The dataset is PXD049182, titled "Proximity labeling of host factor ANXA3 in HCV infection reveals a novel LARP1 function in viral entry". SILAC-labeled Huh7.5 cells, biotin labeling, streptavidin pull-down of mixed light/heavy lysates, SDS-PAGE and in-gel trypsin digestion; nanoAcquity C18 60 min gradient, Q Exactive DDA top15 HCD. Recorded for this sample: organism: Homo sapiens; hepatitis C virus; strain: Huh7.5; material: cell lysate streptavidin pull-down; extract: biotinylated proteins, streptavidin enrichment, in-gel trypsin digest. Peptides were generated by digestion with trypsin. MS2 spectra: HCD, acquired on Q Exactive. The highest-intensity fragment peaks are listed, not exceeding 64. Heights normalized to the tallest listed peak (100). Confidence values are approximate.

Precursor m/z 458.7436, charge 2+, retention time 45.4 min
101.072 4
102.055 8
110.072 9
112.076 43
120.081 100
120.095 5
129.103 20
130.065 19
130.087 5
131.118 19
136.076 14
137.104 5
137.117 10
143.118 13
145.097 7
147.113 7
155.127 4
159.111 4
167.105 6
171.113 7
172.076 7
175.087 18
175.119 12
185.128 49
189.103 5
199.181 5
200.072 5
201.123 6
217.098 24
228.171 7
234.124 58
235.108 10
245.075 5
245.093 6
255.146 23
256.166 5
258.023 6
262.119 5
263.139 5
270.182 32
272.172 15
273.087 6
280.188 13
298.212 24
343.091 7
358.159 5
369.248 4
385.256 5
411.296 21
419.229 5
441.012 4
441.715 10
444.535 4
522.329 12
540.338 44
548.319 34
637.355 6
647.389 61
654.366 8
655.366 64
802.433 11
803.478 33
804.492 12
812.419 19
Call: NFDEILR[Label:13C(6)15N(4)] [very high, 99%]
Chemical formula: C34[13C]6H63N7[15N]4O13
Mass error: +4.0 ppm
Intensity explained: 40%
Backbone bonds with an ion: 6 of 6
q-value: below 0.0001
Fragment matches: 102.055 -> imm. E, 120.081 -> imm. F, 185.128 -> y1, 234.124 -> a2, 245.093 -> b2-NH3, 262.119 -> b2, 298.212 -> y2, 358.159 -> internal DEI, 411.296 -> y3, 522.329 -> y4-H2O, 540.338 -> y4, 637.355 -> y5-H2O, 655.366 -> y5, 802.433 -> y6